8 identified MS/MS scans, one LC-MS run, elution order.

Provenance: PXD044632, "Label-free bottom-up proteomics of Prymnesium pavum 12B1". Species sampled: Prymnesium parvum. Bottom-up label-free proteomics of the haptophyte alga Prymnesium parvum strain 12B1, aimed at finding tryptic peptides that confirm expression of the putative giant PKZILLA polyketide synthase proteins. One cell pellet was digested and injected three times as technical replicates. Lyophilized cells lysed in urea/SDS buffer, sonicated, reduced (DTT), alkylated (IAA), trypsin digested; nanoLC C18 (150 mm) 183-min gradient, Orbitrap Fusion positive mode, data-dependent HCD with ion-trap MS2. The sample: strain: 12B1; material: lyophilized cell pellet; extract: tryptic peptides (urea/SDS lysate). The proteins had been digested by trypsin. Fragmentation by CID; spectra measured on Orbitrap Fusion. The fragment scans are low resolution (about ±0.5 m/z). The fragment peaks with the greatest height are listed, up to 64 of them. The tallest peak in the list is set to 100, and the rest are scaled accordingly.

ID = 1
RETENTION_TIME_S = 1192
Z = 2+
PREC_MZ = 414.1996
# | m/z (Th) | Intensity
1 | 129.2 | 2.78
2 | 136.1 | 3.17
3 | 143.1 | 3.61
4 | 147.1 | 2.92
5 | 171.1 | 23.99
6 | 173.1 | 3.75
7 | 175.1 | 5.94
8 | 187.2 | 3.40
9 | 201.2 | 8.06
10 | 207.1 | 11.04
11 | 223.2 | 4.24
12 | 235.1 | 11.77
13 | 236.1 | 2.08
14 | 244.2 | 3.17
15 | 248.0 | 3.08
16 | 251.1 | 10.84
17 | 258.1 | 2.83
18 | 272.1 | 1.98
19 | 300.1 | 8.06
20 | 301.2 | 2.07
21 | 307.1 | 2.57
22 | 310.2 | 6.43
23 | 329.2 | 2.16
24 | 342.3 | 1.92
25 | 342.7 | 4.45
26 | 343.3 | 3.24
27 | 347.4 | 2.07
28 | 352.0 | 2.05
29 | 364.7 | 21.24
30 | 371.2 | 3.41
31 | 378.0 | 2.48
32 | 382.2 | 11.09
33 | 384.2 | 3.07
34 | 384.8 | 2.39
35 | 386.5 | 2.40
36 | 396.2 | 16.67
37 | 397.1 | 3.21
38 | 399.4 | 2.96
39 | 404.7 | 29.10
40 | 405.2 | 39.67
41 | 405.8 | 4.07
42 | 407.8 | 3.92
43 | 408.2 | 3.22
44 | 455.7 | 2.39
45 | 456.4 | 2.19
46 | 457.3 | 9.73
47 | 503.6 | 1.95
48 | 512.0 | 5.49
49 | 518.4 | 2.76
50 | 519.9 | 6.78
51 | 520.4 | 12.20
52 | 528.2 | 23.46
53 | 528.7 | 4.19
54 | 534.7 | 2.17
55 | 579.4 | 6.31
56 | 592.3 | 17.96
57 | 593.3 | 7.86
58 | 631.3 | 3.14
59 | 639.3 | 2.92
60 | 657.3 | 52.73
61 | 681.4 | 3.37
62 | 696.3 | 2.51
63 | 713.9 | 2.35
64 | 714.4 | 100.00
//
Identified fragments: 714.4 y6, 657.3 y5, 405.2 parent-H2O++, 171.1 b2, 528.2 y4, 457.3 y3, 300.1 b3, 310.2 y2, 143.1 a2, 371.2 b4, 681.4 b6, 136.1 imm Y, 147.1 y1, 639.3 y5-H2O, 518.4 b5, 696.3 y6-H2O, 272.1 a3
First choice: IGEAM(+15.99)YK - firm
PTMs: oxidation on M5
Error: -5.8 ppm
Matched intensity: 51%
Protein's organism: Prymnesium parvum
Order taken from the database: none

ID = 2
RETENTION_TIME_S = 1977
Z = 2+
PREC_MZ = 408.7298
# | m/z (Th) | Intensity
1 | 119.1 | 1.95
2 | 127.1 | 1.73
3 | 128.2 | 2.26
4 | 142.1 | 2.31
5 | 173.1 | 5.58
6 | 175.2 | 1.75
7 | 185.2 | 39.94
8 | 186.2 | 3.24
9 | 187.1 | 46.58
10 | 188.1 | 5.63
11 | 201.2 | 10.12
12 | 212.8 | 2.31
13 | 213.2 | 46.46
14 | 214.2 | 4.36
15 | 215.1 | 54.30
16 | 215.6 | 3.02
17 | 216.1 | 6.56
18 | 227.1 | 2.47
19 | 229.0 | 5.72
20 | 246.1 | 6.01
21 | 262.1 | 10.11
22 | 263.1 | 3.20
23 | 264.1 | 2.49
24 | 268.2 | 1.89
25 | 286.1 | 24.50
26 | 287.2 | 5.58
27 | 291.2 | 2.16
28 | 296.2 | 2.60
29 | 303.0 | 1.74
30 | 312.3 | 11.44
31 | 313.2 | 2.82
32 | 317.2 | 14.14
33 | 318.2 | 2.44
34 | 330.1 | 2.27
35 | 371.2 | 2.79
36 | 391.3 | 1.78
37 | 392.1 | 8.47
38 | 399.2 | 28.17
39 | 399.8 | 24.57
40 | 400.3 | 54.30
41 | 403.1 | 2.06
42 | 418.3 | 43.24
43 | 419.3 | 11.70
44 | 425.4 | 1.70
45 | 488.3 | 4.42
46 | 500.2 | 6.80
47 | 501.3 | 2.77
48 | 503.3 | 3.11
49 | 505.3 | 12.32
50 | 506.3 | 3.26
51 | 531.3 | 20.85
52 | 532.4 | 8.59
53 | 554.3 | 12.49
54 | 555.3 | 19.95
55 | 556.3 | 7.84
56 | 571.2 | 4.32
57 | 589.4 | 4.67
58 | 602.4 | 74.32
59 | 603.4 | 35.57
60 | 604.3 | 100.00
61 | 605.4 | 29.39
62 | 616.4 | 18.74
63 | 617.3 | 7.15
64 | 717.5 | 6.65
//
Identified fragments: 602.4 y6, 215.1 b2, 187.1 a2, 418.3 y4, 603.4 y6 iso1, 399.2 b4, 399.8 parent-H2O++, 286.1 b3, 531.3 y5, 317.2 y3, 419.3 y4 iso1, 532.4 y5 iso1, 500.2 b5, 246.1 y2, 571.2 b6, 371.2 a4, 501.3 b5 iso1, 268.2 b3-H2O, 175.2 y1
First choice: DVALTAAR - firm
PTMs: none
Error: -6.2 ppm
Matched intensity: 46%
Protein's organism: Prymnesium parvum
Order taken from the database: D1-V2

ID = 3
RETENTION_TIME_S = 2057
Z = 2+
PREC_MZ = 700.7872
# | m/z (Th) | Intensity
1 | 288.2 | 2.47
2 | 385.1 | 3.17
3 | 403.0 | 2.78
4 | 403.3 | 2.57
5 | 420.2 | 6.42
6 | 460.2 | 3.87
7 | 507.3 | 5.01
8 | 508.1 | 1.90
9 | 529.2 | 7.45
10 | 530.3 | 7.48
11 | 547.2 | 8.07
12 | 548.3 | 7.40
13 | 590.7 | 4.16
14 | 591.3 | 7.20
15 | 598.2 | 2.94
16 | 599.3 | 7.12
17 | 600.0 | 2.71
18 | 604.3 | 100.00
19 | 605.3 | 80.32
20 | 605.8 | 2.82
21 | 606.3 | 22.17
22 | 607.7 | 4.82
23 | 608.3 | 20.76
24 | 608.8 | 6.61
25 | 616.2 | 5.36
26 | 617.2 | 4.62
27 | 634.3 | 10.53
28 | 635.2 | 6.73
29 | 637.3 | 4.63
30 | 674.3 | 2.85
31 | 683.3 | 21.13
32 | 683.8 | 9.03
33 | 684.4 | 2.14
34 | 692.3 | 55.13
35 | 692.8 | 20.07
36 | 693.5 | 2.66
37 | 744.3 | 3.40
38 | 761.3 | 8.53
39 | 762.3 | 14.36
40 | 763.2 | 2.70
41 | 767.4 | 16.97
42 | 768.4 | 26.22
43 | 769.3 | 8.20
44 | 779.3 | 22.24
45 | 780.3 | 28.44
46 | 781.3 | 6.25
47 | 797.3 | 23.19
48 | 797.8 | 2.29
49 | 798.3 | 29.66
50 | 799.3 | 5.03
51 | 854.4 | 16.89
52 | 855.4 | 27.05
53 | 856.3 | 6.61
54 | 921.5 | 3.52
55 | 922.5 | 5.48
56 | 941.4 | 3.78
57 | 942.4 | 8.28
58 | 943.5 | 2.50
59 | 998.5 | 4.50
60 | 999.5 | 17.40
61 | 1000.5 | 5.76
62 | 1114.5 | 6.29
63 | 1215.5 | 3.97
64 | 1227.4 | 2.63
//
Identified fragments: 604.3 y6, 797.3 b8, 779.3 b8-H2O, 767.4 y7, 854.4 y8, 634.3 b7, 547.2 b6, 529.2 b6-H2O, 420.2 y4, 616.2 b7-H2O, 507.3 y5, 607.7 y12++, 998.5 y10, 460.2 b5, 941.4 y9, 385.1 b4-H2O, 508.1 y5 iso1
First choice: GETDGSSYPSGGMR - firm
PTMs: none
Error: -5.4 ppm
Matched intensity: 31%
Protein's organism: Prymnesium parvum
Order taken from the database: G1-E2, T3-D4, G11-R14

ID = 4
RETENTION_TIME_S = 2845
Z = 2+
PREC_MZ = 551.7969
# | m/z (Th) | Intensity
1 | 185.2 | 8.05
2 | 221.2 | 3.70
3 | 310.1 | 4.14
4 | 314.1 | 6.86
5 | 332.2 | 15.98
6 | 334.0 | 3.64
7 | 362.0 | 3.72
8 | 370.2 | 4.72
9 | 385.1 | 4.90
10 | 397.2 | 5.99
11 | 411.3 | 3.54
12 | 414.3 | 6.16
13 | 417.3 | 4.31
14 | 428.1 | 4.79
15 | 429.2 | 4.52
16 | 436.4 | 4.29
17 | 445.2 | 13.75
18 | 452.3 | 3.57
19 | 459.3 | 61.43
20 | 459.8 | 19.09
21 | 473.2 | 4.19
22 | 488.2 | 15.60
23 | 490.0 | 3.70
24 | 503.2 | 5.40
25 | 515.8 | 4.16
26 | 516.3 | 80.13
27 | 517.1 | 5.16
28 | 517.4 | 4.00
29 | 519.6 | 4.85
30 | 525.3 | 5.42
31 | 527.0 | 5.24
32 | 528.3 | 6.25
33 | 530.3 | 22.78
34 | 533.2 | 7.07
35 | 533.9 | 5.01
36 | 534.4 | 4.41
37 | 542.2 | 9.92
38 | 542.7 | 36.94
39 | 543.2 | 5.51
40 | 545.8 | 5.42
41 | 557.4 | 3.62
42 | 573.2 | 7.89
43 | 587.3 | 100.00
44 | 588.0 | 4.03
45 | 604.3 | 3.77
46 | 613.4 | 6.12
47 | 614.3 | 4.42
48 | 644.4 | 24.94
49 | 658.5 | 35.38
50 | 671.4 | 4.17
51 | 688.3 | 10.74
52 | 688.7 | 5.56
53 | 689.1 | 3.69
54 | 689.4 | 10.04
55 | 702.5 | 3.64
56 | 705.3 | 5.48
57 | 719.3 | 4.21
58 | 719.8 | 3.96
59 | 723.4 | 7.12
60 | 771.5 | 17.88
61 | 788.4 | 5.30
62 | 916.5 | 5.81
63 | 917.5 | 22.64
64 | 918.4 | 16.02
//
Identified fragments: 587.3 y7, 516.3 b5, 459.3 y5, 542.7 parent-H2O++, 658.5 y8, 644.4 b7, 530.3 y6, 459.8 y10++, 771.5 y9, 332.2 b3, 488.2 a5, 445.2 b4, 185.2 b2, 723.4 b8-H2O, 314.1 b3-H2O, 417.3 a4
First choice: ALM(+15.99)LAGAPGTGK - firm
PTMs: oxidation on M3
Error: -5.4 ppm
Matched intensity: 63%
Protein's organism: Prymnesium parvum
Order taken from the database: A1-L2, P8-K12

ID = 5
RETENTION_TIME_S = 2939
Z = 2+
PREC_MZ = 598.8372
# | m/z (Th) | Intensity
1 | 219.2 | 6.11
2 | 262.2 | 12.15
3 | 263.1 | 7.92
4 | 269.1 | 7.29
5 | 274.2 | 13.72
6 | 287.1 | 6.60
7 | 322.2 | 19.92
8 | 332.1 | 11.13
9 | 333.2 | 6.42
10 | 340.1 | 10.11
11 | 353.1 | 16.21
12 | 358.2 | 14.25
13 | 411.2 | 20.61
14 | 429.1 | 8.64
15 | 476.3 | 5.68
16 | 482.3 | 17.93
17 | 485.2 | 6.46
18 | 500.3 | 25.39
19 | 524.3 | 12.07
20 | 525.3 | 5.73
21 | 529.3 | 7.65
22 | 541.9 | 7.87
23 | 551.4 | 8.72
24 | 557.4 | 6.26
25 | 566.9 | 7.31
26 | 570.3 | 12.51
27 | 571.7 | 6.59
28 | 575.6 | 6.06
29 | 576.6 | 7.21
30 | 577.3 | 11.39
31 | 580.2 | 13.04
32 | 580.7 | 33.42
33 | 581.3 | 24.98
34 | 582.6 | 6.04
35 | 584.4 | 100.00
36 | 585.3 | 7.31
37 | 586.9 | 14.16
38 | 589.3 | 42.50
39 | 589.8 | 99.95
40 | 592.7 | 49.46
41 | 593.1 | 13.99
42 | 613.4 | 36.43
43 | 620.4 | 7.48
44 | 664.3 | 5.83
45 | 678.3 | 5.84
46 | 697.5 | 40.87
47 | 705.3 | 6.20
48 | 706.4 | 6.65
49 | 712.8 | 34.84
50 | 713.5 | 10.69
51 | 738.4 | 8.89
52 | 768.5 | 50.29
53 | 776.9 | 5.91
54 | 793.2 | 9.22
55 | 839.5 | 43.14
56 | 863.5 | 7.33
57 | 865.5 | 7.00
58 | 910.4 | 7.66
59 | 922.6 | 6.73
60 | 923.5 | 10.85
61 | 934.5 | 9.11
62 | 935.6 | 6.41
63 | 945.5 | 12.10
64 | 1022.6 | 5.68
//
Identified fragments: 584.4 y6, 589.8 parent-H2O++, 768.5 y8, 839.5 y9, 697.5 y7, 613.4 b8, 500.3 b7, 411.2 b6-H2O, 482.3 b7-H2O, 358.2 b5, 274.2 y2, 923.5 b12, 269.1 b4-H2O, 287.1 b4, 1022.6 b13
First choice: ASAGAAALPAAAVR - firm
PTMs: none
Error: -6.2 ppm
Matched intensity: 46%
Protein's organism: Prymnesium parvum
Order taken from the database: A1-G4, P9-A12

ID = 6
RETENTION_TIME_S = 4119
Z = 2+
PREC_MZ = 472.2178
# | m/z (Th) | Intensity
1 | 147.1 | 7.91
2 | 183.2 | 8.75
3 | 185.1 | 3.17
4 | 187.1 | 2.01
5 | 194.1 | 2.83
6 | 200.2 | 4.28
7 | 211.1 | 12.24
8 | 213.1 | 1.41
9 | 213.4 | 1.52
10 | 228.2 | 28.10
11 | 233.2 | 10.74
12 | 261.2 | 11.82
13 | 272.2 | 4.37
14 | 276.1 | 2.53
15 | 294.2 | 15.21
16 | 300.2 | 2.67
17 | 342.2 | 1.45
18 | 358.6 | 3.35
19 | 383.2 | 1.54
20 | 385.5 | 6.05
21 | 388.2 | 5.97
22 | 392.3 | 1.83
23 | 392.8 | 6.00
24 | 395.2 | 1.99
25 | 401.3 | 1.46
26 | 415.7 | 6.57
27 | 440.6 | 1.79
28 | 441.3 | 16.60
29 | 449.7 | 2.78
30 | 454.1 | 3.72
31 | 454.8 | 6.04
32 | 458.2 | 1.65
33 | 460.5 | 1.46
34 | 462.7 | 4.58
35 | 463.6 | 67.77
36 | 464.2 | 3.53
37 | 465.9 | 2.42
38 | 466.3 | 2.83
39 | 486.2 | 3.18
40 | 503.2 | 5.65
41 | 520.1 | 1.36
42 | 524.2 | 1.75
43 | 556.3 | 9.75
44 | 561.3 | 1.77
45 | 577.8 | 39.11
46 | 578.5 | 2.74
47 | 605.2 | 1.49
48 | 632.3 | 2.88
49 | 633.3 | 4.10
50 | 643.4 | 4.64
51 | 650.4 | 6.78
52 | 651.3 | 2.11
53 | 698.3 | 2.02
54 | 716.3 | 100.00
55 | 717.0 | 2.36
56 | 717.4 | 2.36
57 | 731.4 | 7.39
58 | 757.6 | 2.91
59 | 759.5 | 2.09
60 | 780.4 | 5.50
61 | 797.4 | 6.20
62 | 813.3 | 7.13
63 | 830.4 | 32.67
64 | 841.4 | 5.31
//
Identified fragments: 716.3 y5, 463.6 parent-H2O++, 830.4 y6, 228.2 b2, 441.3 y3, 294.2 y2, 211.1 b2-NH3, 556.3 y4, 147.1 y1, 813.3 y6-NH3, 650.4 b5, 415.7 y6++, 797.4 b6, 388.2 b3, 503.2 b4, 780.4 b6-NH3, 200.2 a2, 633.3 b5-NH3, 486.2 b4-NH3, 632.3 b5-H2O, 651.3 b5 iso1, 698.3 y5-H2O
First choice: LNC(+57.02)DFFK - firm
PTMs: carbamidomethylation on C3
Error: -6.2 ppm
Matched intensity: 66%
Protein's organism: Prymnesium parvum
Order taken from the database: none

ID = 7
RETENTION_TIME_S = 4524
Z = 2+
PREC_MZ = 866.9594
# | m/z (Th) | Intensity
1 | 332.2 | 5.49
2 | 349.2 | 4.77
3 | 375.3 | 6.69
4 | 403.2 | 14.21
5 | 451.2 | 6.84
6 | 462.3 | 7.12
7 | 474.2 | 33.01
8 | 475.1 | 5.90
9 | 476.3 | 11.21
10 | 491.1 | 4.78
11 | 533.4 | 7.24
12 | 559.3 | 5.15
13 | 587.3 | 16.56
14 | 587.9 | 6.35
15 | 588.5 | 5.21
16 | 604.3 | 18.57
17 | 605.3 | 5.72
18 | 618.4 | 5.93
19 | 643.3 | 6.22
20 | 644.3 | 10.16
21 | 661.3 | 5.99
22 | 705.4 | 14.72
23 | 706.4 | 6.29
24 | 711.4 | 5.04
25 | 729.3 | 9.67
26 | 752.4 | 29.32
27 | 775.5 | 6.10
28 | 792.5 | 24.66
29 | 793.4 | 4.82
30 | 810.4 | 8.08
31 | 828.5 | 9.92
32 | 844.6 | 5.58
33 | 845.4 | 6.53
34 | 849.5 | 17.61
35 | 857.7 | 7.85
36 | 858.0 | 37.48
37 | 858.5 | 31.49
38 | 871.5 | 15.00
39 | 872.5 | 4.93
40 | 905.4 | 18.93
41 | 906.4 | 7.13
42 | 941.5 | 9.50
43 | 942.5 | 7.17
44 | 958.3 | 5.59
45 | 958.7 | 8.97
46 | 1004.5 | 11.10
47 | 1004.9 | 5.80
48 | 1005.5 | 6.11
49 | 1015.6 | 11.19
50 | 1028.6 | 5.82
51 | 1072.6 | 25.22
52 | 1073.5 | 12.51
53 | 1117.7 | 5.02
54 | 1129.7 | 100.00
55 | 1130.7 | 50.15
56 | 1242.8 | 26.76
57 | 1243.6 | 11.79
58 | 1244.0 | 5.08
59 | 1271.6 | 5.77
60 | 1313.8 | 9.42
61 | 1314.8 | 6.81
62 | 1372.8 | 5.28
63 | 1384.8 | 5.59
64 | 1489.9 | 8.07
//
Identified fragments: 1129.7 y12, 1130.7 y12 iso1, 858.0 parent-H2O++, 474.2 b5-NH3, 1242.8 y13, 1072.6 y11, 604.3 b6, 587.3 b6-NH3, 871.5 y8, 403.2 b4-NH3, 1073.5 y11 iso1, 1015.6 y10, 644.3 b7-NH3, 941.5 y9-NH3, 1313.8 y14, 958.7 y9, 533.4 y5, 462.3 y4, 1314.8 y14 iso1, 845.4 b10-NH3, 643.3 b7-H2O, 775.5 b9, 661.3 b7, 475.1 b5-NH3 iso1, 1271.6 b14, 605.3 b6 iso1, 1384.8 y15, 332.2 b3-NH3, 1372.8 b15, 872.5 y8 iso1, 491.1 b5, 349.2 b3
First choice: QGYAAIGGGSPQLATTIK - firm
PTMs: none
Error: -6.5 ppm
Matched intensity: 61%
Protein's organism: Prymnesium parvum
Order taken from the database: Q1-Y3, P11-L13, T16-K18

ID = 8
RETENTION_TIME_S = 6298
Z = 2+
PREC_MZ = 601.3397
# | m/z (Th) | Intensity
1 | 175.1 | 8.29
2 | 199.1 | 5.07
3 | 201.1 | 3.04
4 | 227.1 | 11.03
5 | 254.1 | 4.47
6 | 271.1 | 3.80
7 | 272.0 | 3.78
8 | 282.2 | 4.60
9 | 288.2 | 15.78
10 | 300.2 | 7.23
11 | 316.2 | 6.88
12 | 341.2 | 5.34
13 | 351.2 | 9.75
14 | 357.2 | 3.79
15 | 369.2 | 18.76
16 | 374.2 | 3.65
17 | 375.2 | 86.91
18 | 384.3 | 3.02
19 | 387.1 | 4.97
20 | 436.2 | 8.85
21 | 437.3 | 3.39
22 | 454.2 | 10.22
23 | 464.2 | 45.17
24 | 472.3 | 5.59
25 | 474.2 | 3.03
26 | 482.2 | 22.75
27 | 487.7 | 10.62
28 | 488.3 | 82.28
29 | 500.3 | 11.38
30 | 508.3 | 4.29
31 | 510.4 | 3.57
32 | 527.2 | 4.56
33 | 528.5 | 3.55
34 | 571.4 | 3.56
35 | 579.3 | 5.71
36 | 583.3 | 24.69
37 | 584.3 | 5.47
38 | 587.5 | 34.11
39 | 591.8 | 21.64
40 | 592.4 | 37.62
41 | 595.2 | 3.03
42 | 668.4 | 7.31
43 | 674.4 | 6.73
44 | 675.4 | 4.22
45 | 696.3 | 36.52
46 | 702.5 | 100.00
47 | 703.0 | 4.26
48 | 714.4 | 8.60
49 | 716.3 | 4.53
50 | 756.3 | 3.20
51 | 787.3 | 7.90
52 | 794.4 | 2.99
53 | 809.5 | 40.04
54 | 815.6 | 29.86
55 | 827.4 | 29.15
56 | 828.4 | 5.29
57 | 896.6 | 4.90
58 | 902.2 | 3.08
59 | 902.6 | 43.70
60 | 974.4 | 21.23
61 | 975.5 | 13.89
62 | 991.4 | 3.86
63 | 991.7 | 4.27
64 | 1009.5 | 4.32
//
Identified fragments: 702.5 y6, 375.2 y3, 488.3 y4, 902.6 y8, 809.5 b8-H2O, 592.4 parent-H2O++, 696.3 b7-H2O, 587.5 y5, 815.6 y7, 827.4 b8, 482.2 b5-H2O, 369.2 b4-H2O, 288.2 y2, 500.3 b5, 714.4 b7, 175.1 y1, 300.2 b3, 472.3 a5, 828.4 b8 iso1, 387.1 b4, 896.6 b9-H2O, 282.2 b3-H2O, 1009.5 b10-H2O, 508.3 y9++, 357.2 y3-H2O
First choice: EGLSLDVLSLR - firm
PTMs: none
Error: -5.5 ppm
Matched intensity: 68%
Protein's organism: Prymnesium parvum
Order taken from the database: E1-G2